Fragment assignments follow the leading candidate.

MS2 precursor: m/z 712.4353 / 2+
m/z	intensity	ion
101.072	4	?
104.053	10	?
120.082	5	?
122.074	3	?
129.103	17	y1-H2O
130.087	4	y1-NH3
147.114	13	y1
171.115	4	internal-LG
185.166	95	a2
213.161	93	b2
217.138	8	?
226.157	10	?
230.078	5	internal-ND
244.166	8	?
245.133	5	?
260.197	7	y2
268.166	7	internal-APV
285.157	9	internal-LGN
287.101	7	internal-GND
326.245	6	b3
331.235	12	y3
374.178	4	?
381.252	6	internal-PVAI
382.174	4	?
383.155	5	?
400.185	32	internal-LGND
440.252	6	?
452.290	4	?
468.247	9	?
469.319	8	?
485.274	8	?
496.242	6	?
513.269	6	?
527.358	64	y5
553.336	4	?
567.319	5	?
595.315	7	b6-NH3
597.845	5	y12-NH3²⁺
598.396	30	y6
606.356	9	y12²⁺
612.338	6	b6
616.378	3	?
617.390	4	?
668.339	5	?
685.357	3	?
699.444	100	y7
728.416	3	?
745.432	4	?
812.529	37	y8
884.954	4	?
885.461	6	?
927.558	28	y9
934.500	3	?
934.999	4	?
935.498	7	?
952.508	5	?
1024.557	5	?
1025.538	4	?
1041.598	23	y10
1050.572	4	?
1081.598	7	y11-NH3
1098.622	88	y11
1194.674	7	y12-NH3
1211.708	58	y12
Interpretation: LVLGNDITAPVAIK (0.99)
Modified residues: none
Chemical formula: C65H114N16O19
Precursor error: +8.0 ppm
Backbone bonds with an ion: 11 of 13
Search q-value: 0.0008
Precursor neutral mass: 1422.856 Da
Residues the ladder does not order: L1-V2, P10-V11

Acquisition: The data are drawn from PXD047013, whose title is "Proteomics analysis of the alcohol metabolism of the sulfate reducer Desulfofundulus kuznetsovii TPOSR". Origin (species): Desulfofundulus sp. TPOSR. The sample: strain: TPOSR (DSM 110707); genome: GCF_011393055.1; material: cells; treatment: methanol (20 mM) as electron donor; time: mid-exponential phase. The protease here was trypsin. Instrument and fragmentation method: Orbitrap Exploris 480, HCD.